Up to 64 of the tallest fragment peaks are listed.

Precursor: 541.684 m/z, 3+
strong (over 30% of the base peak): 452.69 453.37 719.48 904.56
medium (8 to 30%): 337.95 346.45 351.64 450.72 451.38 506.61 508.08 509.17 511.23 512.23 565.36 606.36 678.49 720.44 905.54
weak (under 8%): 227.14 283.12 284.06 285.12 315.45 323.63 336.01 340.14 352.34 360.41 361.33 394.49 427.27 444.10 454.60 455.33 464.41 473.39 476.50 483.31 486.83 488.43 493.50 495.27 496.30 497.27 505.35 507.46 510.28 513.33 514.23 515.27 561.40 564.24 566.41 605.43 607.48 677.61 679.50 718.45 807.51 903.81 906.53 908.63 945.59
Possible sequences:
1) LK[Label:2H(4)]VNFLPEIITLSK[Label:2H(4)] [very high]
Modified residues: a SILAC label on K2 and a SILAC label on K14
Chemical formula: C77H123[2H]8N17O20
Bond coverage: 5 of 13
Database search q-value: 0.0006
Taxon: Homo sapiens
Fragment matches: 452.69 is y8^2; 473.39 is b8^2; 565.36 is y5; 606.36 is b5; 607.48 is b5 M+1; 678.49 is y6; 719.48 is b6; 720.44 is b6 M+1; 807.51 is y7; 904.56 is y8; 905.54 is y8 M+1; 945.59 is b8

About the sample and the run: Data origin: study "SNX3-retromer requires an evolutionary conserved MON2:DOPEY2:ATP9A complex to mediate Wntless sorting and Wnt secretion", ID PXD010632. Sample organism: Homo sapiens. Conditions of this sample: strain: RPE-1; material: cell lysate; extract: GFP nanotrap immunoprecipitation; silac channels: GFP (light), GFP-SNX3 (medium), GFP-SNX12 (heavy). Proteins were digested with trypsin. These are CID spectra acquired on LTQ Orbitrap Velos. The fragment scans are low resolution (about ±0.5 m/z).